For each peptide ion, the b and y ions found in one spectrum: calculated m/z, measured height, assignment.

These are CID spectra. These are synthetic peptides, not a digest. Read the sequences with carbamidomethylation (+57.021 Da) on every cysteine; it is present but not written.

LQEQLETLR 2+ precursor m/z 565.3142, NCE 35
175.119:23 y1+
242.150:245 b2+
288.203:37 y2+
316.192:1 y5++
371.193:86 b3+
380.222:1 y6++
389.251:167 y3+
444.743:6 y7++
499.251:109 b4+
508.772:92 y8++
518.293:218 y4+
612.335:85 b5+
631.377:157 y5+
741.378:74 b6+
759.436:200 y6+
842.425:18 b7+
888.479:1000 y7+
955.509:33 b8+
1016.537:7 y8+

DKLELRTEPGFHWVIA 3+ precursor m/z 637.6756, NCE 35
179.110:1 b3++
203.139:51 y2+
244.129:18 b2+
300.174:4 b5++
302.207:10 y3+
313.176:3 y5++
357.213:15 b3+
378.224:6 b6++
415.221:2 y7++
428.748:7 b7++
463.748:22 y8++
486.256:21 b4+
488.287:19 y4+
493.269:103 b8++
528.269:35 y9++
541.796:15 b9++
570.306:533 b10++
578.793:46 y10++
599.340:285 b5+
625.346:44 y5+
643.841:6 b11++
712.370:306 b12++
713.385:161 y12++
755.441:10 b6+
772.414:6 y6+
777.907:89 y13++
805.410:230 b13++
829.436:4 y7+
834.449:299 y14++
854.944:1000 b14++
898.496:2 y15++
911.486:132 b15++
926.488:56 y8+
985.531:22 b8+
1055.531:4 y9+
1082.584:1 b9+
1139.605:1 b10+
1156.579:3 y10+
1286.674:4 b11+
1423.733:1 b12+

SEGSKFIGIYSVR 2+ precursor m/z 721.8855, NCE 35
217.082:31 b2+
274.103:37 b3+
274.187:37 y2+
318.653:14 b6++
361.135:118 b4+
361.219:118 y3+
375.195:26 b7++
403.706:8 b8++
404.240:13 y7++
460.248:14 b9++
489.230:81 b5+
524.283:276 y4+
541.779:108 b10++
541.821:108 y9++
585.295:63 b11++
585.338:63 y10++
613.848:519 y11++
636.299:242 b6+
637.367:191 y5+
678.370:172 y12++
694.388:1000 y6+
749.383:238 b7+
806.404:35 b8+
807.472:676 y7+
919.488:104 b9+
954.541:937 y8+
1082.552:153 b10+
1082.636:153 y9+
1169.584:29 b11+
1169.668:29 y10+
1226.689:60 y11+
1268.652:37 b12+

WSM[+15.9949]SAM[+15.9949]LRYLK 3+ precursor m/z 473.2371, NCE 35
147.113:30 y1+
212.134:5 y3++
260.197:28 y2+
274.119:86 b2+
290.184:8 y4++
346.726:44 y5++
420.244:91 y6++
421.154:20 b3+
455.763:218 y7++
498.225:14 b8++
499.279:449 y8++
508.186:7 b4+
572.796:908 y9++
579.757:30 b9++
616.312:1000 y10++
636.299:291 b10++
692.445:2 y5+
726.259:2 b6+
839.343:2 b7+
839.481:2 y6+
995.444:3 b8+
997.550:1 y8+
1144.585:2 y9+
1158.507:2 b9+

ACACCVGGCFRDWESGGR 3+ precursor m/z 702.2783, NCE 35
232.075:56 b2+
232.140:56 y2+
253.122:9 y5++
289.162:3 y3+
303.112:33 b3+
346.162:6 y6++
376.194:41 y4+
463.143:35 b4+
481.726:27 y8++
505.237:38 y5+
555.260:58 y9++
623.173:50 b5+
635.275:83 y10++
650.246:30 b11++
663.786:129 y11++
692.297:781 y12++
707.760:9 b12++
722.242:75 b6+
741.831:186 y13++
779.263:42 b7+
800.799:28 b13++
806.343:38 y7+
821.846:393 y14++
836.285:23 b8+
865.321:34 b14++
901.861:703 y15++
908.837:27 b15++
937.347:1000 b16++
937.380:1000 y16++
962.444:30 y8+
965.858:22 b17++
996.315:23 b9+
1017.395:23 y17++
1109.512:7 y9+
1143.384:18 b10+
1269.543:1 y10+
1414.512:3 b12+
1802.716:1 y15+

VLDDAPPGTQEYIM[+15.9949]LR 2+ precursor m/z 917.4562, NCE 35
288.203:3 y2+
328.187:4 b3+
435.238:22 y3+
443.214:5 b4+
514.251:38 b5+
548.323:15 y4+
611.304:16 b6+
612.308:14 y10++
660.834:1000 y11++
696.353:56 y12++
708.356:2 b7+
711.386:20 y5+
753.867:7 y13++
765.378:5 b8+
811.380:25 y14++
840.428:17 y6+
866.425:18 b9+
867.922:9 y15++
968.487:32 y7+
994.484:9 b10+
1069.535:12 y8+
1123.527:11 b11+
1126.556:14 y9+
1223.609:77 y10+
1286.590:11 b12+
1320.662:256 y11+
1391.699:13 y12+
1399.674:16 b13+
1506.726:6 y13+
1546.709:6 b14+
1621.753:4 y14+
1659.793:8 b15+
1734.837:1 y15+

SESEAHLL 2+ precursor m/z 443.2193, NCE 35
132.102:14 y1+
217.082:452 b2+
227.145:3 y4++
245.186:57 y2+
291.666:2 y5++
304.114:47 b3+
321.130:8 b6++
335.182:25 y6++
377.672:98 b7++
382.245:36 y3+
433.157:30 b4+
453.282:74 y4+
504.194:10 b5+
582.325:77 y5+
641.253:74 b6+
669.357:1000 y6+
754.337:43 b7+
798.399:3 y7+